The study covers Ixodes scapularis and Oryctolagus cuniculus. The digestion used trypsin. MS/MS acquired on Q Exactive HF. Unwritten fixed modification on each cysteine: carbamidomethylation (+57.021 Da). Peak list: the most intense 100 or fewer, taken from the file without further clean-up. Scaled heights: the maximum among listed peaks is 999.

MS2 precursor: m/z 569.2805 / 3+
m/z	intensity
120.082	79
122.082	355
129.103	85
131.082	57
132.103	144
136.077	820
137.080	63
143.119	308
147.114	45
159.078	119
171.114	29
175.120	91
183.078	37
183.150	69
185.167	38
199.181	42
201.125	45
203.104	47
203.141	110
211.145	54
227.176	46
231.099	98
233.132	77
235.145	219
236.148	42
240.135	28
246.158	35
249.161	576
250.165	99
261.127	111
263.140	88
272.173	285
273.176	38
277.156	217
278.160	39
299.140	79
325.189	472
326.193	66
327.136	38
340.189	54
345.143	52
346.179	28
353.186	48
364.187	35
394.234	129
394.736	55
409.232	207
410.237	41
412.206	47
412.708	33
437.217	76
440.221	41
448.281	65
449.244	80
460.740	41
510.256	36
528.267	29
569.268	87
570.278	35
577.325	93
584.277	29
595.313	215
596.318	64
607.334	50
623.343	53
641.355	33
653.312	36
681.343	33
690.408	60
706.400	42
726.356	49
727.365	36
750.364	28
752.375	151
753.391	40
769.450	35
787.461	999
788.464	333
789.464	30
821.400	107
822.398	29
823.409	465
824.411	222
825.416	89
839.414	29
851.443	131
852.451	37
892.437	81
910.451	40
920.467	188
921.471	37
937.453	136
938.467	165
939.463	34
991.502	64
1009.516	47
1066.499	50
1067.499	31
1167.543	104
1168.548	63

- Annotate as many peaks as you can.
  175.12 (y(1) +R); 272.17 (y(2) +P); 409.23 (y(3) +H); 595.31 (y(4) +W); 726.36 (y(5) +M); 823.41 (y(6) +P); 412.21 (y(6)^2+); 937.45 (y(7) +N); 1066.50 (y(8) +E); 1167.54 (y(9) +T); 584.28 (y(9)^2+); 277.16 (b(2) +LY); 440.22 (b(3) +Y); 249.16 (a(2)); 345.14 (internal TEN); 346.18 (internal YVT-18); 364.19 (internal YVT); 136.08 (immonium Y); 137.08 (immonium Y 13C); 250.17 (a(2) 13C); 273.18 (y(2) 13C); 278.16 (b(2) 13C); 410.24 (y(3) 13C); 412.71 (y(6)^2+ 13C); 596.32 (y(4) 13C); 727.37 (y(5) 13C); 824.41 (y(6) 13C); 825.42 (y(6) 13C2); 1067.50 (y(8) 13C); 1168.55 (y(9) 13C)

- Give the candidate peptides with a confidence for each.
  LYYVTENPMWHPR
Probability correct: 0.99

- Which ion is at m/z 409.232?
  Peak m/z 409.232 -> y(3): the last 3 residues (HPR), charge 1+.

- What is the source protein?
  Putative vitellogenin-1 (A0A4D5RGV6, Ixodes scapularis), residues 1059 to 1071 (shared; other genes: 1).

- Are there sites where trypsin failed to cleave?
  Missed sites: 0.